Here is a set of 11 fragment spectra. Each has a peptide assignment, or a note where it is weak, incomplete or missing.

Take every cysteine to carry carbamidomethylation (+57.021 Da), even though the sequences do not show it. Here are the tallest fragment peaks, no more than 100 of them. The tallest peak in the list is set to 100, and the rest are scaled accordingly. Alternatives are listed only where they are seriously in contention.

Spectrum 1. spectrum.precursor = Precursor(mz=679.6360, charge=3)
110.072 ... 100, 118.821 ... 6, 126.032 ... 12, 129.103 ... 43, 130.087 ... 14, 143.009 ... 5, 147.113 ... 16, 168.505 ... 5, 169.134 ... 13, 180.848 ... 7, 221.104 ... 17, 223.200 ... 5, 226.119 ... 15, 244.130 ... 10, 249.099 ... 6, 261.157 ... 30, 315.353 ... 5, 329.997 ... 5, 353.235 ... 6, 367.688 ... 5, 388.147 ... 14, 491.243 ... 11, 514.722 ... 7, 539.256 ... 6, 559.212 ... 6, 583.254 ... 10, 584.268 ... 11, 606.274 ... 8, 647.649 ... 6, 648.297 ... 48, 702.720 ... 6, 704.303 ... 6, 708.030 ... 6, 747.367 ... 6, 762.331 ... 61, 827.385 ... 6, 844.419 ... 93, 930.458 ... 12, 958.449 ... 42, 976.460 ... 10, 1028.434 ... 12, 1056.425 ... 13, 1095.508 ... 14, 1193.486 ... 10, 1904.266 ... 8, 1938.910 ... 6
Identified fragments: 147.113 [y1 +K], 261.157 [y2 +N], 648.297 [y6], 747.367 [y7 +V], 844.419 [y8 +P], 491.243 [y9++ +H], 249.099 [b2 +[-17.0265]-QH], 606.274 [b6], 1056.425 [b10], 1193.486 [b11 +H], 129.103 [y1-H2O], 130.087 [y1-NH3], 244.130 [y2-NH3], 827.385 [y8-NH3], 762.331 [b8-H3PO4], 958.449 [b10-H3PO4], 1095.508 [b11-H3PO4], 221.104 [a2], 1028.434 [a10], 388.147 [SGQD internal], 584.268 [PVSGQD internal], 110.072 [immonium H]
Match: [-17.0265]-QHGSGRSS[+79.9663]PVHPVSGQDNK
Probability: 75%
Alternative assignments: [-17.0265]-QHGSGRS[+79.9663]SPVHPVSGQDNK, 20%
These differ only in where the modification sits.

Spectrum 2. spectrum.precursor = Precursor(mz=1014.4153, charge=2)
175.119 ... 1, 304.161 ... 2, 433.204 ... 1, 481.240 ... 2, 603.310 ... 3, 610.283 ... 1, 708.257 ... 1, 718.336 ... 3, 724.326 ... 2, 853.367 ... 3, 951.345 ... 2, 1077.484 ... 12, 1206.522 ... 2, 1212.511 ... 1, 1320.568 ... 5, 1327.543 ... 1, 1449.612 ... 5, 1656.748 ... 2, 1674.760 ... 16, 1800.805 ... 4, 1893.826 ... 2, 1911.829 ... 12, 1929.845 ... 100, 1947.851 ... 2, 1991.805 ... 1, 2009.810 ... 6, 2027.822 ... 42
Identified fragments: 175.119 [y1 +R], 304.161 [y2 +E], 433.204 [y3 +E], 603.310 [y5 +AV], 718.336 [y6 +D], 1077.484 [y9 +PFD], 1206.522 [y10 +E], 1320.568 [y11 +N], 1449.612 [y12 +E], 1674.760 [y14 +PK], 708.257 [b6], 951.345 [b8 +NE], 1656.748 [y14-H2O], 1800.805 [y16-H3PO4], 481.240 [b5-H3PO4], 610.283 [b6-H3PO4], 724.326 [b7-H3PO4], 853.367 [b8-H3PO4], 1212.511 [b11-H3PO4], 1327.543 [b12-H3PO4], 2027.822 [p]
Match: [+42.0106]-SGS[+79.9663]PKENEPFDDAVEER
Probability: 70%
Alternative assignments: [+42.0106]-S[+79.9663]GSPKENEPFDDAVEER, 25%
These differ only in where the modification sits.

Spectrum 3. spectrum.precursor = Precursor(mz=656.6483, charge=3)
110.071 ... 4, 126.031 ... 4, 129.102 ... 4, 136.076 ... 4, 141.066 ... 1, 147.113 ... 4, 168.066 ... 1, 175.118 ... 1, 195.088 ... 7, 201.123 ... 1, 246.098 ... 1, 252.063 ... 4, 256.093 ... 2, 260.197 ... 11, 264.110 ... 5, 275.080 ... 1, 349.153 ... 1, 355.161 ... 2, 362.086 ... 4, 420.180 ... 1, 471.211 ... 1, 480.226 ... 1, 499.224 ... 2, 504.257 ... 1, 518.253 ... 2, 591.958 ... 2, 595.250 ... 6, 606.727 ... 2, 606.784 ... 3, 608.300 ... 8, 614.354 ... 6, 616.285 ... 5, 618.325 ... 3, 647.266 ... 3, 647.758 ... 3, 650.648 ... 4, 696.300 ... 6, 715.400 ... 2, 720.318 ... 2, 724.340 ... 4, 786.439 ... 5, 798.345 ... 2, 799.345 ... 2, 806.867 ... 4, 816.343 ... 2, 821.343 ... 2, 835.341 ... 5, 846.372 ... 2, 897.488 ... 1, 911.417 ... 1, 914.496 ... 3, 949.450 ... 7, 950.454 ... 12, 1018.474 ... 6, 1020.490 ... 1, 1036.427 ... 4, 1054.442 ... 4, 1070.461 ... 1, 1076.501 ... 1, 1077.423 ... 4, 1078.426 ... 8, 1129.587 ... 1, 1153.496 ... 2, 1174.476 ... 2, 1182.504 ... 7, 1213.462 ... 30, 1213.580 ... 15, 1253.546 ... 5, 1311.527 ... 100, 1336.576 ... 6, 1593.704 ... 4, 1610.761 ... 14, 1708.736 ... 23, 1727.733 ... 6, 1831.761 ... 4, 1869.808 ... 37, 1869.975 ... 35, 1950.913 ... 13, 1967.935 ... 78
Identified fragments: 147.113 [y1 +K], 260.197 [y2 +L], 614.354 [y6], 715.400 [y7 +T], 786.439 [y8 +A], 914.496 [y9 +Q], 1129.587 [y11 +SQ], 420.180 [b7++], 1054.442 [b9 +SQ], 1182.504 [b10 +Q], 1253.546 [b11 +A], 1593.704 [b15], 1708.736 [b16 +D], 911.417 [b17++ +L], 129.102 [y1-H2O], 821.343 [b7-H2O], 1036.427 [b9-H2O], 1336.576 [b12-H2O], 1610.761 [b16-H3PO4], 650.648 [p-H2O+++], 1967.935 [p]
Match: RRGSS[+79.9663]SQSQQATPAADLK
Probability: 40%
Alternative assignments: RRGS[+79.9663]SSQSQQATPAADLK, 35%; RRGSSS[+79.9663]QSQQATPAADLK, 15%
These differ only in where the modification sits.

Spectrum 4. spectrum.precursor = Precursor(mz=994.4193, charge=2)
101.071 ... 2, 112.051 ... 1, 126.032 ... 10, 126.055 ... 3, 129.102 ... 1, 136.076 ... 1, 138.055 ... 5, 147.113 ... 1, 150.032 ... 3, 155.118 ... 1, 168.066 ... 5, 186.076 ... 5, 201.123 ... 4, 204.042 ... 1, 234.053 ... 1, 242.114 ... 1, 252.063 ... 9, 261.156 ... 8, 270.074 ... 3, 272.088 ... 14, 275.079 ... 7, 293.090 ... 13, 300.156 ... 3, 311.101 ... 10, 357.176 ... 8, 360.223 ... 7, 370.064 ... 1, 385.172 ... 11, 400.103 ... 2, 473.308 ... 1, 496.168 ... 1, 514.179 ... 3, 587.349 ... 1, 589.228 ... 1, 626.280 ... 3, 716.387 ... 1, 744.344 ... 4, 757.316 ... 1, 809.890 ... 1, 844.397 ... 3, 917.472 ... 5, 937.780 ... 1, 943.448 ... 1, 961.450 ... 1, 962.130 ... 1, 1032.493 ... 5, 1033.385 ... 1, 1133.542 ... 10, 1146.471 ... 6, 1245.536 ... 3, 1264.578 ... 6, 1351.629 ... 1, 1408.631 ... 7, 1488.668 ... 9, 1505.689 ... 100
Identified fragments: 147.113 [y1 +K], 261.156 [y2 +N], 360.223 [y3 +V], 473.308 [y4 +I], 587.349 [y5 +N], 716.387 [y6 +E], 917.472 [y8 +SN], 1032.493 [y9 +D], 1133.542 [y10 +T], 1264.578 [y11 +M], 1351.629 [y12 +S], 1408.631 [y13 +G], 1505.689 [y14 +P], 809.890 [y15++ +L], 370.064 [b3 +SDS[+79.9663]], 129.102 [y1-H2O], 1488.668 [y14-NH3], 744.344 [y14-H2O++], 844.397 [y16-H3PO4++], 272.088 [b3-H3PO4], 385.172 [b4-H3PO4], 626.280 [b7-H3PO4], 757.316 [b8-H3PO4], 242.114 [PGS internal], 357.176 [ENI internal], 589.228 [PGSMTD internal]
Match: SDS[+79.9663]LPGSMTDSNENIVNK
Probability: 60%
Alternative assignments: S[+79.9663]DSLPGSMTDSNENIVNK, 35%
These differ only in where the modification sits.

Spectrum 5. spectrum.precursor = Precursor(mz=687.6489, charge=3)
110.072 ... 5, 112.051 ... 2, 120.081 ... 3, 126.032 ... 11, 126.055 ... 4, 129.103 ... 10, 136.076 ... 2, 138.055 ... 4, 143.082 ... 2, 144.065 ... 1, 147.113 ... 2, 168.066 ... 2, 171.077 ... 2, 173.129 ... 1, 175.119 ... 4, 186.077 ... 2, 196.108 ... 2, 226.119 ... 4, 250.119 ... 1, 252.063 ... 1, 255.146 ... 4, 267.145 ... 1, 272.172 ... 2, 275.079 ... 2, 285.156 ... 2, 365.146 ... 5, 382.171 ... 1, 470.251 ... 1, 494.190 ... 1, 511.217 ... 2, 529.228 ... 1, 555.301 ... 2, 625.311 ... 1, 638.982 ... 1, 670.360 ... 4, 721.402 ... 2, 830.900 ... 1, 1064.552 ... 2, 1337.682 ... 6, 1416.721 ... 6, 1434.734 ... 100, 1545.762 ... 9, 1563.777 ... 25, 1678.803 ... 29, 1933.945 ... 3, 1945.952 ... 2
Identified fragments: 175.119 [y1 +R], 272.172 [y2 +P], 1064.552 [y9], 1337.682 [y12 +SSV], 1434.734 [y13 +P], 1563.777 [y14 +E], 1678.803 [y15 +D], 255.146 [y2-NH3], 555.301 [y5-NH3], 1416.721 [y13-H2O], 1545.762 [y14-H2O], 830.900 [y15-H2O++], 285.156 [b3-H3PO4], 143.082 [b3-H3PO4++], 529.228 [b5-H3PO4], 136.076 [immonium Y]
Match: S[+79.9663]SKDEPSSVSEYLGSRPR
Probability: 40%
Alternative assignments: SS[+79.9663]KDEPSSVSEYLGSRPR, 25%; SSKDEPS[+79.9663]SVSEYLGSRPR, 10%; SSKDEPSS[+79.9663]VSEYLGSRPR, 10%
These differ only in where the modification sits.

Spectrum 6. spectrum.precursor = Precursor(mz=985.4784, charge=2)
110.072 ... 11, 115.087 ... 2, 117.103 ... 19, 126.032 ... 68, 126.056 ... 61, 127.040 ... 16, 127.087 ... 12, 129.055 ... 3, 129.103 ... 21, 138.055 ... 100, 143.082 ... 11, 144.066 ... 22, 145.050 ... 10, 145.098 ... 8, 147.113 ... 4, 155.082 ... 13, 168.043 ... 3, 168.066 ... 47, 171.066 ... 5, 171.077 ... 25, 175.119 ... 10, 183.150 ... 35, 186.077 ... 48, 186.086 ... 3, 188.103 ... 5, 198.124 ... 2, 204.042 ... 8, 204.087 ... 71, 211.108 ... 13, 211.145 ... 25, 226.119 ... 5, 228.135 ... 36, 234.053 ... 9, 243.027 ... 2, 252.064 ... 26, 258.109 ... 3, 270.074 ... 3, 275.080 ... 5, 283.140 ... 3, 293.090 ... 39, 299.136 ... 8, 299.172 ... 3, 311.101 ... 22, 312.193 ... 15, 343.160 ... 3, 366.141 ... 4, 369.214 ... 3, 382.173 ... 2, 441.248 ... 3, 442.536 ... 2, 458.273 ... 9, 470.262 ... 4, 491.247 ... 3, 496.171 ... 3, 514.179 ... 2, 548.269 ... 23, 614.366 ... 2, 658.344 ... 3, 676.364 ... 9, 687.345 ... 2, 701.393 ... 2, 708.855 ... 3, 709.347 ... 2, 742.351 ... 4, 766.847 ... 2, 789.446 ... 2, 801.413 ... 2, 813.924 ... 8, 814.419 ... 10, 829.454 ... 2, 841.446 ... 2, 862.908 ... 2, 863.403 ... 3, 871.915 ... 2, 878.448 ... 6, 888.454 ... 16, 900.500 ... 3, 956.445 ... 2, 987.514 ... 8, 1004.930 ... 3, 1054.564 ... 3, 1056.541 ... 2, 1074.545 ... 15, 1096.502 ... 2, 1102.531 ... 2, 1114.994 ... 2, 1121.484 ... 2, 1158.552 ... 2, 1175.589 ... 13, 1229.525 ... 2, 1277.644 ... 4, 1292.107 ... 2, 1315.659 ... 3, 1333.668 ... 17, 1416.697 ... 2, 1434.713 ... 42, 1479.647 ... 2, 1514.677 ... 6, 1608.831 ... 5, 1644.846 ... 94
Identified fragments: 147.113 [y1 +K], 491.247 [y4 +SQE], 548.269 [y5 +G], 676.364 [y6 +K], 789.446 [y7 +L], 956.445 [y8 +S[+79.9663]], 766.847 [y14++], 871.915 [y16++ +PI], 228.135 [b2 +VQ], 129.103 [y1-H2O], 987.514 [y9-H3PO4], 1074.545 [y10-H3PO4], 1175.589 [y11-H3PO4], 1333.668 [y13-H3PO4], 1434.713 [y14-H3PO4], 1514.677 [y14-H2O], 1644.846 [y16-H3PO4], 862.908 [y16-H2O++], 863.403 [y16-NH3++], 211.108 [b2-NH3], 312.193 [PIT internal], 369.214 [PITG internal], 470.262 [PITGT internal]
Match: VQPITGTTSES[+79.9663]LKGSQEK
Probability: 95%
Alternative assignments: -

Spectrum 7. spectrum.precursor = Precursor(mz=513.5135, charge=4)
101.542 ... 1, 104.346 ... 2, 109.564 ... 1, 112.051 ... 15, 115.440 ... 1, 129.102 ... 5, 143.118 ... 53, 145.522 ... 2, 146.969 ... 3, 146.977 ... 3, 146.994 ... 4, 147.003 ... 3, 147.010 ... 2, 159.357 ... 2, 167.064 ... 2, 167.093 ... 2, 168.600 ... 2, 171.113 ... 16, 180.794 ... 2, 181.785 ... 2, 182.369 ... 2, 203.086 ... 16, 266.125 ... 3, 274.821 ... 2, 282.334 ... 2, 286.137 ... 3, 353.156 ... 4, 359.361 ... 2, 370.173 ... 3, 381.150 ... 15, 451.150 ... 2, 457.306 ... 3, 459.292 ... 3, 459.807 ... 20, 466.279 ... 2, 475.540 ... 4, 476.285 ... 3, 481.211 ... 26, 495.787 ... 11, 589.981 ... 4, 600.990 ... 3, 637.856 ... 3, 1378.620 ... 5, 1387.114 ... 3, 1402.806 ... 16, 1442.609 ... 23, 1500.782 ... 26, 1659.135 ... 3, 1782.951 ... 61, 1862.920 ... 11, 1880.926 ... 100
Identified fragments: 459.292 [y4], 1500.782 [y13], 1880.926 [y17], 171.113 [b2 +GL], 286.137 [b3 +D], 129.102 [y1-H2O], 476.285 [y9-H3PO4++], 1402.806 [y13-H3PO4], 1782.951 [y17-H3PO4], 1862.920 [y17-H2O], 143.118 [a2], 266.125 [AGH internal], 381.150 [DAGH internal]
Match: GLDAGHPEPKPVQVS[+79.9663]PSKK
Probability: 90%
Alternative assignments: -

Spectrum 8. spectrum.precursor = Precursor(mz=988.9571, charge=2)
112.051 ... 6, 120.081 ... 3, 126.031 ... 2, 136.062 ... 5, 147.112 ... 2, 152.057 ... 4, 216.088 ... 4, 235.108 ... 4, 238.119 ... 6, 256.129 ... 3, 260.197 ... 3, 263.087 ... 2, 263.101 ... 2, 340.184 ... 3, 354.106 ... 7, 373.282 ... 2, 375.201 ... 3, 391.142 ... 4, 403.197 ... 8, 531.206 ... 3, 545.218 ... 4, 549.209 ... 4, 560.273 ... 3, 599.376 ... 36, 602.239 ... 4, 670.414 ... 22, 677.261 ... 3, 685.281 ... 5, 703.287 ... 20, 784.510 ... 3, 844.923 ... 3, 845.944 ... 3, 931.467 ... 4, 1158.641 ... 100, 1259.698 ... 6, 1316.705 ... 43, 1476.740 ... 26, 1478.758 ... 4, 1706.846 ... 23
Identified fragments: 147.112 [y1 +K], 260.197 [y2 +L], 373.282 [y3 +I], 599.376 [y5 +PE], 670.414 [y6 +A], 1158.641 [y10], 1259.698 [y11 +T], 1316.705 [y12 +G], 1476.740 [y13 +C], 354.106 [b3 +ATT[+79.9663]], 1706.846 [y15-H3PO4], 256.129 [b3-H3PO4], 403.197 [b4-H3PO4], 340.184 [PEI internal], 560.273 [PDYIA internal], 120.081 [immonium F]
Match: ATT[+79.9663]FCGTPDYIAPEILK
Probability: 80%
Alternative assignments: AT[+79.9663]TFCGTPDYIAPEILK, 20%
These differ only in where the modification sits.

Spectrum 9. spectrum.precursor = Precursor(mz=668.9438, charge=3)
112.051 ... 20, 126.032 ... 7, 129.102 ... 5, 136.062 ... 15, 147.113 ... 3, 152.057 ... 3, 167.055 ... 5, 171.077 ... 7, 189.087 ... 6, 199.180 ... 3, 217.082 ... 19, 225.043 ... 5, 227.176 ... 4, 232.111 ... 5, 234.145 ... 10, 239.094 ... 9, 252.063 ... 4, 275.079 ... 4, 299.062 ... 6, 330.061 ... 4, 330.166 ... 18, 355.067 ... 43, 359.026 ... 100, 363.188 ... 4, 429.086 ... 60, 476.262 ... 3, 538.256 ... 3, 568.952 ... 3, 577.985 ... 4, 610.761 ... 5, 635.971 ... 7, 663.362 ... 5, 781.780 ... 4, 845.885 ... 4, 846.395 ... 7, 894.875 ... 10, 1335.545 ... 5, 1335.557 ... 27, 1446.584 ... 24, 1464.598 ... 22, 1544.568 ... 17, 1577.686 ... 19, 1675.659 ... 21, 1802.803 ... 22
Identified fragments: 147.113 [y1 +K], 234.145 [y2 +S], 363.188 [y3 +E], 663.362 [y6 +TAK], 1675.659 [y14], 894.875 [y15++ +L], 217.082 [b2 +TD], 330.166 [b3 +L], 129.102 [y1-H2O], 1335.557 [y12-H3PO4], 1464.598 [y13-H3PO4], 1544.568 [y13-H2O], 1577.686 [y14-H3PO4], 845.885 [y15-H3PO4++], 189.087 [a2]
Match: TDLLEDS[+79.9663]DDEETAKESK
Probability: 95%
Alternative assignments: -

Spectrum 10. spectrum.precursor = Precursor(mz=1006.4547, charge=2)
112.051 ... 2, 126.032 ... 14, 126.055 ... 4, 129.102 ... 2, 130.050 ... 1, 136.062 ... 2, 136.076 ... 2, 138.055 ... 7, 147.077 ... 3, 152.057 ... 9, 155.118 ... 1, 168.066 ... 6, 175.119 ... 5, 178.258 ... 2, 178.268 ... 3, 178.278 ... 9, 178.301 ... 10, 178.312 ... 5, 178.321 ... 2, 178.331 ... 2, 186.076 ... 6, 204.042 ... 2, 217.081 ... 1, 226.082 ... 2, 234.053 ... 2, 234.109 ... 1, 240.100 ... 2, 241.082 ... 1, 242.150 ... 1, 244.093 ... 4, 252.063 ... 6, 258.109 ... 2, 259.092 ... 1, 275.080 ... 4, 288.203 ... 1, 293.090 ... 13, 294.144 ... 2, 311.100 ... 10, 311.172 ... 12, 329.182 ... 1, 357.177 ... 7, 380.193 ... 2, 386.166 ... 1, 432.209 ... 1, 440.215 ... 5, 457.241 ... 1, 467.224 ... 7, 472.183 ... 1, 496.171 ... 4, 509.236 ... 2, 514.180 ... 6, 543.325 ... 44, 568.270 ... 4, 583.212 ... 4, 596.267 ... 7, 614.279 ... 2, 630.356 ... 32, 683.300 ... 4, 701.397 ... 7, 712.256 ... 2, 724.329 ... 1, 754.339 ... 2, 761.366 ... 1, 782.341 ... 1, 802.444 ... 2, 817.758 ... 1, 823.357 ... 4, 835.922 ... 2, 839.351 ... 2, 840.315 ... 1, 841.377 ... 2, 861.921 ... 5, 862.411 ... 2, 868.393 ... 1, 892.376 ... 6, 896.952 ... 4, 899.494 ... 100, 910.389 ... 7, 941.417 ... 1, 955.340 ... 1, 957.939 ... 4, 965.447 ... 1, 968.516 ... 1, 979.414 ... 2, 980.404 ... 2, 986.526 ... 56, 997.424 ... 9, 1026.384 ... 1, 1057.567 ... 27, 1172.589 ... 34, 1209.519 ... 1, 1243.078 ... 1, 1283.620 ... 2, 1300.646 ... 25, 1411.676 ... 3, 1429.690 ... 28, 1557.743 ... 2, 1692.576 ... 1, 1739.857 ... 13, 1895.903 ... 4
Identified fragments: 175.119 [y1 +R], 288.203 [y2 +I], 543.325 [y5 +PGT], 630.356 [y6 +S], 701.397 [y7 +A], 802.444 [y8 +T], 899.494 [y9 +P], 986.526 [y10 +S], 1057.567 [y11 +A], 1172.589 [y12 +D], 1300.646 [y13 +Q], 1429.690 [y14 +E], 1557.743 [y15 +Q], 835.922 [y16++ +L], 583.212 [b5], 712.256 [b6 +E], 840.315 [b7 +Q], 955.340 [b8 +D], 1026.384 [b9 +A], 968.516 [y10-H2O], 1283.620 [y13-NH3], 1411.676 [y14-H2O], 1739.857 [y17-H3PO4], 244.093 [b3-H3PO4], 357.177 [b4-H3PO4], 614.279 [b6-H3PO4], 147.077 [a2], 240.100 [QE-H2O internal], 242.150 [LQ internal], 258.109 [QE internal], 386.166 [QEQ internal]
Match: SSS[+79.9663]LQEQDASPTASPGTIR
Probability: 80%
Alternative assignments: S[+79.9663]SSLQEQDASPTASPGTIR, 10%; SS[+79.9663]SLQEQDASPTASPGTIR, 5%
These differ only in where the modification sits.

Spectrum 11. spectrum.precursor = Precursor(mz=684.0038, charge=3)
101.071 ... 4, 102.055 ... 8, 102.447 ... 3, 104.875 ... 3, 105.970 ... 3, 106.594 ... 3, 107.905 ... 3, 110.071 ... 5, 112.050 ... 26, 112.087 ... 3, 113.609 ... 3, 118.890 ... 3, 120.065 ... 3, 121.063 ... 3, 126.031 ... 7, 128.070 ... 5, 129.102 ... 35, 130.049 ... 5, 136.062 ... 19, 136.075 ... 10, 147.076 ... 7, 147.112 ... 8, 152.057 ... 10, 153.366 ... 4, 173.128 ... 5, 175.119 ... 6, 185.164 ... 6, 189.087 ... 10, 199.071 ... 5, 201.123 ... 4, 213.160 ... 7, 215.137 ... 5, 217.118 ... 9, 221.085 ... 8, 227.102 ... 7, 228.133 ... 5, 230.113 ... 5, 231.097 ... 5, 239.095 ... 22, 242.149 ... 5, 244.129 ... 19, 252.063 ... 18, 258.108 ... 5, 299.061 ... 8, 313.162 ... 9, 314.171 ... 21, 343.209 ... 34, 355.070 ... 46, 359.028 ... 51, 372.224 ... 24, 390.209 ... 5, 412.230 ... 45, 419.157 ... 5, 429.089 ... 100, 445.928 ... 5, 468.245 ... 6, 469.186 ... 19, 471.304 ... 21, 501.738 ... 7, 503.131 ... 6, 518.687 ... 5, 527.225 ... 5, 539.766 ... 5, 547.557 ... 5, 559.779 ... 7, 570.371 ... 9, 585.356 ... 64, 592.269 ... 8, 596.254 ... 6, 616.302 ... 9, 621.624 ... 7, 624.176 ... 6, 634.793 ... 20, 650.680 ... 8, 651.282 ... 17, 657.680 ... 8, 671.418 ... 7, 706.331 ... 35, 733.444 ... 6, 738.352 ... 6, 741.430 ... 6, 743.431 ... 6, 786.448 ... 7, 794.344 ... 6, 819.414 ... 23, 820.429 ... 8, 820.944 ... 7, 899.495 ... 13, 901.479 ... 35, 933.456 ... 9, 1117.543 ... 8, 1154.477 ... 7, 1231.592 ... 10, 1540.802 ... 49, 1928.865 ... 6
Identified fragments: 175.119 [y1 +R], 343.209 [y3 +PA], 471.304 [y4 +K], 570.371 [y5 +V], 671.418 [y6 +T], 786.448 [y7 +D], 901.479 [y8 +D], 1117.543 [y10 +SE], 1231.592 [y11 +N], 616.302 [y11++], 1540.802 [y14 +PVL], 820.429 [y15++ +V], 706.331 [b6], 819.414 [b7 +L], 933.456 [b8 +N], 313.162 [b3-H3PO4], 412.230 [b4-H3PO4], 501.738 [b9-H2O++], 102.055 [immonium E], 112.087 [immonium R-NH3]
Match: RSS[+79.9663]VPVLNSEDDTVKPAR
Probability: 65%
Alternative assignments: RS[+79.9663]SVPVLNSEDDTVKPAR, 35%
These differ only in where the modification sits.

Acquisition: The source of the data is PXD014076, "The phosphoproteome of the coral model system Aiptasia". The biological material was derived from Exaiptasia diaphana. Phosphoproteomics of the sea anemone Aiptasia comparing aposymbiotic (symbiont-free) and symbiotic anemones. Enzymatic digestion was performed using trypsin. Multiply charged fragments may be listed at their singly charged m/z, since the data were charge-deconvoluted.